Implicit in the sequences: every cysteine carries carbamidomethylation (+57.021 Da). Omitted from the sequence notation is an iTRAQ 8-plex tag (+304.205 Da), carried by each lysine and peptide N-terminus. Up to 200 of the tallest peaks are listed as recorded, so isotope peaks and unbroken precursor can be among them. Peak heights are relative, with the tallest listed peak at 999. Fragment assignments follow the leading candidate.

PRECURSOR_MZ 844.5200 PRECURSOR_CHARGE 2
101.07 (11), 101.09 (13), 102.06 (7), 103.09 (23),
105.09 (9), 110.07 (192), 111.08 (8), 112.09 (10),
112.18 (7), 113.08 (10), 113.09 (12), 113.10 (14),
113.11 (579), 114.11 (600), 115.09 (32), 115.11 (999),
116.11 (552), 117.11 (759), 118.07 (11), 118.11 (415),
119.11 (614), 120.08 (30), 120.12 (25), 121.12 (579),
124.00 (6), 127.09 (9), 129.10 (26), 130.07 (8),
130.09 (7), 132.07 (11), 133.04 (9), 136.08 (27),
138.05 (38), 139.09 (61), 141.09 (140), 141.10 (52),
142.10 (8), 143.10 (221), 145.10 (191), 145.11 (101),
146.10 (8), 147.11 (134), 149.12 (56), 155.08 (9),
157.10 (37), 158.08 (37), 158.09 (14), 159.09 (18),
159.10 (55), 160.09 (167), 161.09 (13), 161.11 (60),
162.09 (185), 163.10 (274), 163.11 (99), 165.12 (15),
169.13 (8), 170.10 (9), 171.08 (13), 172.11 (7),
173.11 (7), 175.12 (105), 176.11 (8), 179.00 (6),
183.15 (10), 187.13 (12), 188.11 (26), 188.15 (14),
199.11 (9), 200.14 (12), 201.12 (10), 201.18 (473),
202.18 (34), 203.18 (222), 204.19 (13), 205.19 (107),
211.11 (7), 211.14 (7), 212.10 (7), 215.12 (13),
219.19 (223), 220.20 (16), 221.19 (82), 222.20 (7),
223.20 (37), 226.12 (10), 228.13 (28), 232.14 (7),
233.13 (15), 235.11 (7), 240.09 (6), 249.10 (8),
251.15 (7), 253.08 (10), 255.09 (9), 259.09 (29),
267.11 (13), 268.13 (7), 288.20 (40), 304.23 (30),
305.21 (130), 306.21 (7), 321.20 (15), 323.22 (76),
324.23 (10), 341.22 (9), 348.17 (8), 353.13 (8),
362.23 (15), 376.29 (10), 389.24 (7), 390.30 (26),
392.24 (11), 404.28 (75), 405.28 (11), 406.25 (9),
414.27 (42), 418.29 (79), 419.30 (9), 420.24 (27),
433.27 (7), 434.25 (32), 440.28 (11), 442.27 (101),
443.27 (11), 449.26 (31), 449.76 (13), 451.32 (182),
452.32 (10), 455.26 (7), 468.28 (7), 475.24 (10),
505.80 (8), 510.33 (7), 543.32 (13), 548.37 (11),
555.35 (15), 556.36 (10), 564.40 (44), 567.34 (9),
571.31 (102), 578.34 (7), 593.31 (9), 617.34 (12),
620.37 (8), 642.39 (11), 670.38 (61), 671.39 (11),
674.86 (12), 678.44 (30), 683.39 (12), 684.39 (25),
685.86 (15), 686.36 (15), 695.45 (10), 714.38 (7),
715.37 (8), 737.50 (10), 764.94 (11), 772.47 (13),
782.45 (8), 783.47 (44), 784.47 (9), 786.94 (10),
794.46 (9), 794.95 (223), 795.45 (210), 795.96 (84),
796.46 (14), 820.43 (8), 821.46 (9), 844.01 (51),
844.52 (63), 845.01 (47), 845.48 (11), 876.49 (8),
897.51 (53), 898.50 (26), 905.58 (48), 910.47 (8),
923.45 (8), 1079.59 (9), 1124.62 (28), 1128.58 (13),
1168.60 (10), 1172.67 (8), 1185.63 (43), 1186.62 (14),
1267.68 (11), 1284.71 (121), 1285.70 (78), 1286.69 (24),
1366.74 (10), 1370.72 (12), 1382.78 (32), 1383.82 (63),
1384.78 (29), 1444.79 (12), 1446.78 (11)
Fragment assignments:
102.06: E immonium
110.07: H immonium
111.08: H immonium M+1
113.11: tag reporter
114.11: tag reporter
115.11: tag reporter
116.11: tag reporter
117.11: tag reporter
118.11: tag reporter
119.11: tag reporter
120.12: tag reporter
121.12: tag reporter
305.21: intact tag
392.24: b4++
414.27: a1
442.27: b1
443.27: b1 M+1
449.26: b5++
451.32: y1
452.32: y1 M+1
505.80: b6++
543.32: a2
564.40: y2
571.31: b2
642.39: a3
670.38: b3
678.44: y3
783.47: b4
784.47: b4 M+1
844.52: parent++
897.51: b5
905.58: y5
1124.62: b7
Peptide candidates:
- HEVININLK (99%)
Modifications: only the fixed ones; Formula: C62[13C]14H130N20[15N]2O20; Precursor mass error: +0.7 ppm; Matched intensity: 52%; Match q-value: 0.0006; Observed mass: 1687.025 Da; Order not shown by the fragments: none

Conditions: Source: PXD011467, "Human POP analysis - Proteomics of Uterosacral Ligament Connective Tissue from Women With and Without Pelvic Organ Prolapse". Derived from Homo sapiens. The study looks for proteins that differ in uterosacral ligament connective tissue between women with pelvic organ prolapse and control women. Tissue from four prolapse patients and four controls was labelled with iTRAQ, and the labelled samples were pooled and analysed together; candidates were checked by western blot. The protein sample was treated with trypsin for digestion. Instrument used: Q Exactive.